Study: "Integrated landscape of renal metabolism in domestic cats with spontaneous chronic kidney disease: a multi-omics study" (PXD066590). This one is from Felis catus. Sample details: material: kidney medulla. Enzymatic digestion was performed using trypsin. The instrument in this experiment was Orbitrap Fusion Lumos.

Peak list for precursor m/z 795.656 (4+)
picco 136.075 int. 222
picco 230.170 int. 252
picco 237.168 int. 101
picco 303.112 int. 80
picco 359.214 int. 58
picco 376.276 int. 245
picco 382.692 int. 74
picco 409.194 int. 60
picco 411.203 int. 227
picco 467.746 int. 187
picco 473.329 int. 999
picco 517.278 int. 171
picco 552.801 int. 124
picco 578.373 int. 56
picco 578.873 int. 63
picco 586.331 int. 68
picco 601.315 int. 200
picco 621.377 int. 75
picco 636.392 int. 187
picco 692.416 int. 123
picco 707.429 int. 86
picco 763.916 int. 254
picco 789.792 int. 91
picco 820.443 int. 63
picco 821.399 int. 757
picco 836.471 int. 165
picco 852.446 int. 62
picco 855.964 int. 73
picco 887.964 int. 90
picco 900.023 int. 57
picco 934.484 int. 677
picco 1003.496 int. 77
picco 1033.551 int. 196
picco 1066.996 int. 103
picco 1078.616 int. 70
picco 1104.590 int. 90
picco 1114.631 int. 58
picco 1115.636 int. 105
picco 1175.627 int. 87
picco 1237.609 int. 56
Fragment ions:
376.276: y(1) +K[+229.1629]
473.329: y(2) +P
237.168: y(2)++
636.392: y(3) +Y
707.429: y(4) +A
836.471: y(5) +E
359.214: b(1) +[+229.1629]-E
601.315: b(4) +GGQ
821.399: b(6) +YG
934.484: b(7) +L
1033.551: b(8) +V
1104.590: b(9) +A
1175.627: b(10) +A
303.112: internal AAC[+57.0215]
136.075: immonium Y
230.170: cleaved tag
Top hit: [+229.1629]-EGGQYGLVAAC[+57.0215]AAGGQGHAM[+15.9949]IVEAYPK[+229.1629] - strong, 90%
Molecular formula: C133[13C]8H221N35[15N]2O42S2; Theoretical neutral mass: 3178.5945 Da; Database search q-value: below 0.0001; Measured neutral mass: 3178.595 Da; Order not shown by the fragments: G2-Q4, Y5-G6, C11-V22